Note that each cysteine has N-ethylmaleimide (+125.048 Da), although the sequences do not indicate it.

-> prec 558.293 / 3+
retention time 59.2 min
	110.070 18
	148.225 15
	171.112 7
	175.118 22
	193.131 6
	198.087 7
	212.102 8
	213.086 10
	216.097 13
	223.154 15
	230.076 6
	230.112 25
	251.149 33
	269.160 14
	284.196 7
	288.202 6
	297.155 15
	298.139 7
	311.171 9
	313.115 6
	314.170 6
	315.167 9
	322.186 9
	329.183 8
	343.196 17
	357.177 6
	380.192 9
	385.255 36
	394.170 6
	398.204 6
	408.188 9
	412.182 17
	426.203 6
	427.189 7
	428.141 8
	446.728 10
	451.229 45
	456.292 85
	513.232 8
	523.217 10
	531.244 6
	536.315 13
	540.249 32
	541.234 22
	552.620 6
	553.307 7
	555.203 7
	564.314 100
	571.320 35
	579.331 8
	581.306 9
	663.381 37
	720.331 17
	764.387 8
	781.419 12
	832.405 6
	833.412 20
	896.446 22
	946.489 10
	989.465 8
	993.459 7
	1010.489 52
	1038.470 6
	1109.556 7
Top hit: HLAEIVNDN(-17.03)LDAPLR
Probability correct: 0.75
Alternative assignments: -
Observed mass: 1671.857 Da
What each peak is:
ion	m/z
immonium H	110.070
y1	175.118
y3²⁺	193.131
a2	223.154
ND internal	230.076
b2	251.149
y2	288.202
LAE internal	314.170
b3	322.186
y3	385.255
b8²⁺	446.728
b4	451.229
y4	456.292
a5	536.315
precursor-NH3³⁺	552.620
y5-H2O	553.307
b5	564.314
y5	571.320
b6	663.381
y7-NH3	764.387
y7	781.419
y8	896.446
b9	989.465
y9-NH3	993.459
y9	1010.489
y10	1109.556

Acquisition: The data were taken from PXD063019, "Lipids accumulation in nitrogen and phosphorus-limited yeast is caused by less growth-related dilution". The study covers Yarrowia lipolytica and Rhodotorula toruloides. Recorded for this sample: strain: IFO0880; material: cells; method: label-free data-dependent acquisition, Orbitrap Fusion Lumos. Protein digestion was performed with trypsin. Fragmentation = HCD.